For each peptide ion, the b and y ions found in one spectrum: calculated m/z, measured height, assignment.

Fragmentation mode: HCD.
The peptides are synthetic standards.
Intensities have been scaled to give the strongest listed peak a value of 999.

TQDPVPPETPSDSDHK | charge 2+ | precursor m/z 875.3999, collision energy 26
pk 230.114 130 "b2"
pk 345.140 320 "b3"
pk 442.193 130 "b4"
pk 541.262 490 "b5"
pk 605.273 599 "y11^2"
pk 638.314 30 "b6"
pk 703.333 170 "y13^2"
pk 760.847 120 "y14^2"
pk 785.342 70 "y7"
pk 864.410 30 "b8"
pk 886.390 60 "y8"
pk 965.457 50 "b9"
pk 1112.485 100 "y10"
pk 1209.538 999 "y11"
pk 1405.659 70 "y13"
pk 1520.686 20 "y14"

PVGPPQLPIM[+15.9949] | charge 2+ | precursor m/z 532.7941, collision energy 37
pk 166.053 999 "y1"
pk 197.128 100 "b2"
pk 254.150 70 "b3"
pk 279.137 270 "y2"
pk 351.203 110 "b4"
pk 376.190 749 "y3"
pk 448.255 90 "b5"
pk 489.274 90 "y4"
pk 576.314 440 "b6"
pk 689.398 490 "b7"
pk 786.451 70 "b8"
pk 899.535 40 "b9"

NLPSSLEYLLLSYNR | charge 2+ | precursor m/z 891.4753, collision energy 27
pk 175.119 10 "y1"
pk 228.134 100 "b2"
pk 289.162 30 "y2"
pk 325.187 30 "b3"
pk 452.225 70 "y3"
pk 539.257 260 "y4"
pk 612.335 20 "b6"
pk 652.341 190 "y5"
pk 741.378 20 "b7"
pk 765.425 190 "y6"
pk 777.912 999 "y13^2"
pk 834.454 30 "y14^2"
pk 878.509 120 "y7"
pk 1017.525 40 "b9"
pk 1041.573 170 "y8"
pk 1130.609 30 "b10"
pk 1170.615 190 "y9"
pk 1243.693 20 "b11"
pk 1283.699 70 "y10"
pk 1370.731 70 "y11"
pk 1457.763 60 "y12"
pk 1554.816 370 "y13"

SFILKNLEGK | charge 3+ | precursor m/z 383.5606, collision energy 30
pk 147.113 125 "y1"
pk 204.134 468 "y2"
pk 235.108 375 "b2"
pk 333.177 187 "y3"
pk 344.703 312 "y6^2"
pk 348.192 62 "b3"
pk 401.245 468 "y7^2"
pk 446.261 187 "y4"
pk 457.787 219 "y8^2"
pk 531.321 62 "y9^2"
pk 560.304 749 "y5"
pk 688.399 999 "y6"
pk 801.483 500 "y7"

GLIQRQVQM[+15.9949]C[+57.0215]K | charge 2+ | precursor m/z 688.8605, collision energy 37
pk 147.113 390 "y1"
pk 171.113 210 "b2"
pk 284.197 150 "b3"
pk 307.143 999 "y2"
pk 348.711 20 "b6^2"
pk 398.245 80 "b7^2"
pk 412.255 20 "b4"
pk 454.179 330 "y3"
pk 462.275 50 "b8^2"
pk 535.792 20 "b9^2"
pk 547.266 10 "y8^2"
pk 568.357 420 "b5"
pk 582.237 50 "y4"
pk 603.808 80 "y9^2"
pk 696.415 509 "b6"
pk 795.484 699 "b7"
pk 923.542 999 "b8"
pk 965.466 30 "y7"
pk 1070.578 110 "b9"
pk 1093.524 80 "y8"
pk 1206.608 30 "y9"

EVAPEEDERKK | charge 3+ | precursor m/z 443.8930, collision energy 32
pk 216.158 30 "y3^2"
pk 229.118 60 "b2"
pk 280.679 70 "y4^2"
pk 402.714 70 "y6^2"
pk 431.309 70 "y3"
pk 467.235 170 "y7^2"
pk 515.762 999 "y8^2"
pk 551.280 220 "y9^2"
pk 560.352 100 "y4"
pk 675.378 130 "y5"
pk 804.421 250 "y6"
pk 933.464 250 "y7"
pk 1030.516 20 "y8"

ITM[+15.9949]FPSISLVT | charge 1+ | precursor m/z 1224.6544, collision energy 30
pk 362.174 999 "b3"
pk 509.243 649 "b4"
pk 606.296 200 "b5"
pk 693.328 340 "b6"
pk 716.419 689 "y7"
pk 806.412 240 "b7"
pk 893.444 190 "b8"

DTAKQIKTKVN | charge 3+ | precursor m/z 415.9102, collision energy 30
pk 133.061 410 "y1"
pk 217.082 300 "b2"
pk 232.129 140 "y2"
pk 360.224 120 "y3"
pk 415.758 130 "y7^2"
pk 461.272 410 "y4"
pk 479.806 430 "y8^2"
pk 507.801 120 "b9^2"
pk 515.324 999 "y9^2"
pk 544.273 180 "b5"
pk 557.335 170 "b10^2"
pk 565.848 140 "y10^2"
pk 589.367 300 "y5"
pk 657.357 90 "b6"
pk 702.451 140 "y6"
pk 830.509 90 "y7"

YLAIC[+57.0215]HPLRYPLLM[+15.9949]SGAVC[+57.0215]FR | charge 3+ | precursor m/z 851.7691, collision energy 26
pk 175.119 130 "y1"
pk 277.155 260 "b2"
pk 348.192 310 "b3"
pk 461.276 100 "b4"
pk 562.805 100 "b9^2"
pk 633.820 110 "y11^2"
pk 644.337 90 "b10^2"
pk 692.863 90 "b11^2"
pk 758.365 220 "b6"
pk 793.403 110 "y13^2"
pk 796.377 120 "y7"
pk 805.947 90 "b13^2"
pk 898.471 999 "y15^2"
pk 922.981 70 "b15^2"
pk 943.412 130 "y8"
pk 967.000 350 "y16^2"
pk 1036.545 70 "b18^2"
pk 1047.016 430 "y17^2"
pk 1056.496 110 "y9"
pk 1103.558 290 "y18^2"
pk 1124.603 80 "b9"
pk 1139.076 360 "y19^2"
pk 1266.633 70 "y11"